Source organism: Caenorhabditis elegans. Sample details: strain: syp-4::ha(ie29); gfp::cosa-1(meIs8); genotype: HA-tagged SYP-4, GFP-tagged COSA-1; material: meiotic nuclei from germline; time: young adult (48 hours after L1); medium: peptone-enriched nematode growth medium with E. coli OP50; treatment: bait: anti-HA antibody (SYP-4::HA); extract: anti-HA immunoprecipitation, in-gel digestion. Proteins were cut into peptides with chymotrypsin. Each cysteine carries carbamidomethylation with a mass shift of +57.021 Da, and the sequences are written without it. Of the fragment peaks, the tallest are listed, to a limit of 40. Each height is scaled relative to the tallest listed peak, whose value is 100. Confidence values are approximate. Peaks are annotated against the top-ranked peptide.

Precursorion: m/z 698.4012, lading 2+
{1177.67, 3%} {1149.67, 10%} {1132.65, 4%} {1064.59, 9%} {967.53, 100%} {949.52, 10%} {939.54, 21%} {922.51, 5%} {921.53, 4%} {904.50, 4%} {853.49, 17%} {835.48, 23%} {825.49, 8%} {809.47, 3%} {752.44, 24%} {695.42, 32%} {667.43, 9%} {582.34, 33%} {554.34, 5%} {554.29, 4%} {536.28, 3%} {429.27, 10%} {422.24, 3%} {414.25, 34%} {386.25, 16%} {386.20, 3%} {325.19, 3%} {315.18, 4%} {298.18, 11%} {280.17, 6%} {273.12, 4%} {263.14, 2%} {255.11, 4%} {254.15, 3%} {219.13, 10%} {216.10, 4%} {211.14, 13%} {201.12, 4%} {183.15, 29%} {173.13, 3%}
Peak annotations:
ion	m/z
y2 +SL	219.13
y4 +PI	429.27
b3 +RSA	315.18
b4 +V	414.25
b6 +PA	582.34
b7 +L	695.42
b8 +G	752.44
b9 +T	853.49
b10 +N	967.53
b11 +P	1064.59
b12 +I	1177.67
y2-H2O	201.12
b9-H2O	835.48
b10-H2O	949.52
a4	386.25
a6	554.34
a7	667.43
a9	825.49
a10	939.54
a12	1149.67
int. PI-CO	183.15
int. PI	211.14
int. TN	216.10
int. GTN-H2O	255.11
int. GTN	273.12
int. PIS-H2O	280.17
int. PIS	298.18
int. NPI	325.19
int. LGTN	386.20
int. PALGTN	554.29
Proposed peptides:
  RSAVPALGTNPISL 0.99
PTMs: none
Formula: C61H106N18O19
Explained intensity: 93%
Backbone bonds with an ion: 9 of 13
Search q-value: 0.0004
Termini: one end was not made by the enzyme
Order not shown by the fragments: R1-A3, P5-A6, S13-L14